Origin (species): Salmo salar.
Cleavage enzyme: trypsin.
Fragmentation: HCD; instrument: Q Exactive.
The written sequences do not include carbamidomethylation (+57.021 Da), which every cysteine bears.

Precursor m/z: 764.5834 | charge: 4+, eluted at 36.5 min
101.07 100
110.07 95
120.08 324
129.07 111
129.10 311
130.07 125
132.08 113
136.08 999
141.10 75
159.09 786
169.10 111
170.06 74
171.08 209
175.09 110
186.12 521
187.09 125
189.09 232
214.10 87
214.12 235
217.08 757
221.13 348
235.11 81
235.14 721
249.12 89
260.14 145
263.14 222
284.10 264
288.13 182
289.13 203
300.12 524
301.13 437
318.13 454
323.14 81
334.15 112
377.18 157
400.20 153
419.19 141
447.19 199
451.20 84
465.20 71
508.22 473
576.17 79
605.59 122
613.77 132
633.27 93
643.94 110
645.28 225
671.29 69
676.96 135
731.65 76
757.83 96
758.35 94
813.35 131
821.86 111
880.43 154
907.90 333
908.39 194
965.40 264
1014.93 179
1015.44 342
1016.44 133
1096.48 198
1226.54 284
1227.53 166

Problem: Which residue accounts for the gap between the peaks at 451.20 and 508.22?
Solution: Gap 57.02: glycine (G), residue mass 57.02.

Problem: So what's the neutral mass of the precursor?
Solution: 3054.304 Da, where the mass equals 4 times (m/z − 1.00728).

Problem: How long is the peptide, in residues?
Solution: Its length is 26 residues.

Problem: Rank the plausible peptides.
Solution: TDTFWNVYVDGDQCKPNPCLHGGSCK
Confidence: confident

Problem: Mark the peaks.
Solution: 451.20 -> y4; 508.22 -> y5; 645.28 -> y6; 323.14 -> y6++; 758.35 -> y7; 1015.44 -> y9; 1226.54 -> y11; 613.77 -> y11++; 757.83 -> y13++; 821.86 -> y14++; 907.90 -> y16++; 605.59 -> y16+++; 965.40 -> y17++; 643.94 -> y17+++; 1014.93 -> y18++; 676.96 -> y18+++; 1096.48 -> y19++; 217.08 -> b2; 318.13 -> b3; 465.20 -> b4; 129.10 -> y1-H2O; 289.13 -> y2-H2O; 813.35 -> y14-NH3++; 300.12 -> b3-H2O; 447.19 -> b4-H2O; 633.27 -> b5-H2O; 189.09 -> a2; 186.12 -> internal-NV-CO; 214.12 -> internal-NV; 221.13 -> internal-TF-CO; 235.14 -> internal-VY-CO; 249.12 -> internal-TF; 263.14 -> internal-VY; 301.13 -> internal-WN; 334.15 -> internal-FW; 377.18 -> internal-NVY; 400.20 -> internal-WNV; 101.07 -> imm(Q); 110.07 -> imm(H); 120.08 -> imm(F); 136.08 -> imm(Y); 159.09 -> imm(W)

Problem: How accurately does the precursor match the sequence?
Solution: Error -0.4 ppm vs. calculated m/z 764.5837.

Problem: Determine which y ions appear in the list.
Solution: y4, y5, y6, y7, y9, y11, y13, y14, y16, y17, y18 and y19.

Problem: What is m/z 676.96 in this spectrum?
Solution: m/z 676.96 corresponds to y18+++, i.e. the last 18 residues (VDGDQCKPNPCLHGGSCK), charge 3+.